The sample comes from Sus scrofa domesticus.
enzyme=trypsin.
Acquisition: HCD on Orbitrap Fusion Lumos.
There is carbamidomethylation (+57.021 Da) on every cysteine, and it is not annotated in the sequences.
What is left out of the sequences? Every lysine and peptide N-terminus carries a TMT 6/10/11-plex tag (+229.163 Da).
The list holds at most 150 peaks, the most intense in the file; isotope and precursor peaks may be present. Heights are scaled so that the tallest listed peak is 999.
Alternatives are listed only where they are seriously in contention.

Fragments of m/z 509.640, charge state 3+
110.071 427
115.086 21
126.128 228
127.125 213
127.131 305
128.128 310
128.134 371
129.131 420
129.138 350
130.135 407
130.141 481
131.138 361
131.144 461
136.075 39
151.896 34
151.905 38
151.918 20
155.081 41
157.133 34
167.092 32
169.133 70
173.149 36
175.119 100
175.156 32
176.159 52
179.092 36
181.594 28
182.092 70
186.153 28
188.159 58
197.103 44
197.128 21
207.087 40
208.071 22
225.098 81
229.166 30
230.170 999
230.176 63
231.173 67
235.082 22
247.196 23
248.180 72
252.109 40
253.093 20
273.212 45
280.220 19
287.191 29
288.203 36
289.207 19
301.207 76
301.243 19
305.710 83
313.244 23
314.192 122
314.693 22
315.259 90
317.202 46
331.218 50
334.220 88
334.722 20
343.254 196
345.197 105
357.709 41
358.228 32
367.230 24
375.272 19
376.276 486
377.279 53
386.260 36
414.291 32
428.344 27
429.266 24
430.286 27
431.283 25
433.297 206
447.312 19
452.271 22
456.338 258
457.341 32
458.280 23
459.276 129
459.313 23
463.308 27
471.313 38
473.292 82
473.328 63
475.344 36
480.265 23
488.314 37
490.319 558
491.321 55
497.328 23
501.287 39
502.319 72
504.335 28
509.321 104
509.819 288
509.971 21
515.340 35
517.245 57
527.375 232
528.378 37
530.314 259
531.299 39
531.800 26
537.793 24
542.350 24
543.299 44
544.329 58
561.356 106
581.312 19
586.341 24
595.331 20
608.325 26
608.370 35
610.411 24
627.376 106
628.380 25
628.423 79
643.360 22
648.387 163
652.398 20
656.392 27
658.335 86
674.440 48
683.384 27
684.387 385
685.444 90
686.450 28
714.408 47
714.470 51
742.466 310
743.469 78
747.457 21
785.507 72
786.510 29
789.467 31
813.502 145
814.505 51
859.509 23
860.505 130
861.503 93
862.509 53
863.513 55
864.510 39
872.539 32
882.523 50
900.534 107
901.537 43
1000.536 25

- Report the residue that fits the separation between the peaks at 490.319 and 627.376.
  Difference 137.057, in line with histidine (H) (residue mass 137.059).

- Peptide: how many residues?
  11 residues.

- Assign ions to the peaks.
  y1 376.276 | y2 490.319 | y3 627.376 | y3++ 314.192 | y4 714.408 | y4++ 357.709 | y8 1000.536 | b1 343.254 | b2 456.338 | b3 527.375 | b4 628.423 | b5 685.444 | b6 742.466 | b7 813.502 | b8 900.534 | y2-NH3 473.292 | b4-H2O 610.411 | b8-H2O 882.523 | a1 315.259 | a2 428.344 | a6 714.470 | a7 785.507 | a8 872.539 | imm. H 110.071 | tag ion 230.170 | reporter 126.128 | reporter 127.125 | reporter 127.131 | reporter 128.128 | reporter 128.134 | reporter 129.131 | reporter 129.138 | reporter 130.135 | reporter 130.141 | reporter 131.138 | reporter 131.144 | tag ion M+1 231.173 | y3++ M+1 314.693 | y1 M+1 377.279 | b2 M+1 457.341 | y2 M+1 491.321 | b3 M+1 528.378 | y3 M+1 628.380 | b5 M+1 686.450 | b6 M+1 743.469 | a7 M+1 786.510 | b7 M+1 814.505 | b8 M+1 901.537

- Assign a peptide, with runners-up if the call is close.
  ILATGGASHNK
Confidence: almost certain, 99%
Could also be: none found

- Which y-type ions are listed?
  y1, y2, y3, y4 and y8.

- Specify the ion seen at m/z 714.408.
  The ion y4 accounts for m/z 714.408: the last 4 residues (SHNK), charge 1+.

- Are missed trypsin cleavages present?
  Missed sites: 0.

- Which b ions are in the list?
  b1, b2, b3, b4, b5, b6, b7 and b8.